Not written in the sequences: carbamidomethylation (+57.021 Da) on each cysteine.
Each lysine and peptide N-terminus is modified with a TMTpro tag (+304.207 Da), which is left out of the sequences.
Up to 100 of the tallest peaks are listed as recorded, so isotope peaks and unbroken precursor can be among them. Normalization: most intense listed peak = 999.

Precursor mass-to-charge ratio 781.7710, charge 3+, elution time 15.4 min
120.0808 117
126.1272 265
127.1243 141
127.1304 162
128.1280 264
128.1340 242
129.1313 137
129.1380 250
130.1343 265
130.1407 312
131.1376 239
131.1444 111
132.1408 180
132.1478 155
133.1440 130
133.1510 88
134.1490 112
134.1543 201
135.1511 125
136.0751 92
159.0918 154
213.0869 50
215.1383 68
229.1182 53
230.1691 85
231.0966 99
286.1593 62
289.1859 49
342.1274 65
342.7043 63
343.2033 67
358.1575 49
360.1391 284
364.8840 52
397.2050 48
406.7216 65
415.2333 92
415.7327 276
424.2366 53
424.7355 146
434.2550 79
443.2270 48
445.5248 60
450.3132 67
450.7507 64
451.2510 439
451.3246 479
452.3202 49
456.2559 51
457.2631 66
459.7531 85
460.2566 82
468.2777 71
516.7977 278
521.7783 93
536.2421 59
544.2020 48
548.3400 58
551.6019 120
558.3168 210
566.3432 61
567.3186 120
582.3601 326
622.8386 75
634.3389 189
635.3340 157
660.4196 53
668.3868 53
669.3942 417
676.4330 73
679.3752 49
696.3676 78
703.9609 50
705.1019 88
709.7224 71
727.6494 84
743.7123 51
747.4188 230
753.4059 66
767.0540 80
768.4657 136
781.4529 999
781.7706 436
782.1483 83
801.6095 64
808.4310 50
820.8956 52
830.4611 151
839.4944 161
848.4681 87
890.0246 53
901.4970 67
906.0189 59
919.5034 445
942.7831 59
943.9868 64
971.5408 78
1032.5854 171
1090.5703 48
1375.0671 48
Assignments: 451.3246 [y(1)] | 582.3601 [y(2)] | 669.3942 [y(3)] | 768.4657 [y(4)] | 839.4944 [y(5)] | 434.2550 [b(1)] | 634.3389 [b(3)] | 747.4188 [b(4)] | 848.4681 [b(5)] | 919.5034 [b(6)] | 1032.5854 [b(7)] | 468.2777 [y(6)-NH3²⁺] | 830.4611 [b(5)-H2O] | 901.4970 [b(6)-H2O] | 781.7706 [parent³⁺] | 342.1274 [int. TEE-H2O] | 360.1391 [int. TEE] | 126.1272 [reporter ion] | 127.1243 [reporter ion] | 127.1304 [reporter ion] | 128.1280 [reporter ion] | 128.1340 [reporter ion] | 129.1313 [reporter ion] | 129.1380 [reporter ion] | 130.1343 [reporter ion] | 130.1407 [reporter ion] | 131.1376 [reporter ion] | 131.1444 [reporter ion] | 132.1408 [reporter ion] | 132.1478 [reporter ion] | 133.1440 [reporter ion] | 133.1510 [reporter ion] | 134.1490 [reporter ion] | 134.1543 [reporter ion] | 135.1511 [reporter ion]
Sequence: EEALTAITEELAVSMK
Match probability: 0.99
Elemental formula: C90[13C]14H177N19[15N]4O34S | Precursor mass error: +0.5 ppm | Bonds covered: 11 of 15 | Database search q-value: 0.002 | Taxon: Homo sapiens | Peptide ends: one end was not made by the enzyme | Residues whose order the peaks leave open: E2-A3, T8-L11

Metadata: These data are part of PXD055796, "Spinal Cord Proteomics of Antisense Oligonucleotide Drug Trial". Source organism: Homo sapiens. Conditions of this sample: run type: fraction series; material: spinal cord tissue; extract: high-pH reversed-phase peptide fraction; fraction: 87. enzyme=trypsin. The spectra come from Orbitrap Astral, and fragmentation was by HCD.